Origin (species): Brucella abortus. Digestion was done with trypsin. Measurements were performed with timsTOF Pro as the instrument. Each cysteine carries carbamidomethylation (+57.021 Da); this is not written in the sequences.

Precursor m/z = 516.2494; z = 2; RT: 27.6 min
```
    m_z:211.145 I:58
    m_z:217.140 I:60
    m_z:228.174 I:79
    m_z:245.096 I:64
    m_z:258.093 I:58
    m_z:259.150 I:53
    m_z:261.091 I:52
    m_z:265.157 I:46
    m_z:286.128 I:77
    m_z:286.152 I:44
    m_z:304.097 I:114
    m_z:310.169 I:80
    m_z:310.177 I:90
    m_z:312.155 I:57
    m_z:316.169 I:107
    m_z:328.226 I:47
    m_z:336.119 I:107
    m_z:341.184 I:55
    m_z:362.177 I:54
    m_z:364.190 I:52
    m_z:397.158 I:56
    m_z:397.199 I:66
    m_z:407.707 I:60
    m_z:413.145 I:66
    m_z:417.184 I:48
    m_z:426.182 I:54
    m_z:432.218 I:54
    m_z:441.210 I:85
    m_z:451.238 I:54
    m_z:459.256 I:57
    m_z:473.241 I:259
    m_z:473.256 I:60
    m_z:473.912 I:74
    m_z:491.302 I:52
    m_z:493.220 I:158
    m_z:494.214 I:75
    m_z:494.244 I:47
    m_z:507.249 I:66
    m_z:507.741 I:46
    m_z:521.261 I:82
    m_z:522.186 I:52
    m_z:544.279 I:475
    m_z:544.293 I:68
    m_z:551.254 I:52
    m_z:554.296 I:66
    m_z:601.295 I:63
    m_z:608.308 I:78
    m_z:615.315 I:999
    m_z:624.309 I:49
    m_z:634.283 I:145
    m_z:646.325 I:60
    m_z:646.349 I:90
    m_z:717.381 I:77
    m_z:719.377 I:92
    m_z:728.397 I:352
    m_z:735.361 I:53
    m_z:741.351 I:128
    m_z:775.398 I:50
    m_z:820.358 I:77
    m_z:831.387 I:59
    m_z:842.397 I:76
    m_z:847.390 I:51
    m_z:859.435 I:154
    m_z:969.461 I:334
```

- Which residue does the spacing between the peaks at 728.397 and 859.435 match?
  Taking the difference yields 131.038, in agreement with methionine (M), residue mass 131.040.

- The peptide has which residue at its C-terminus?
  Lysine [K].

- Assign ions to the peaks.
  615.315 y5, 544.279 y4, 728.397 y6, 473.241 y3, 859.435 y7, 304.097 b3, 316.169 internal MIA, 310.177 y2, 507.249 precursor-H2O(2+), 417.184 b4

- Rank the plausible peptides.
  GDMIAAYYK
Assignment confidence: near certain

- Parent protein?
  Proline iminopeptidase (pip, Q57F44), residues 174 to 182.

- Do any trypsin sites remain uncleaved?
  No.

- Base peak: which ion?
  The peak at m/z 615.315 comes from y5, that is, the last 5 residues (AAYYK), charge 1+.

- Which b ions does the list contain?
  b3 and b4.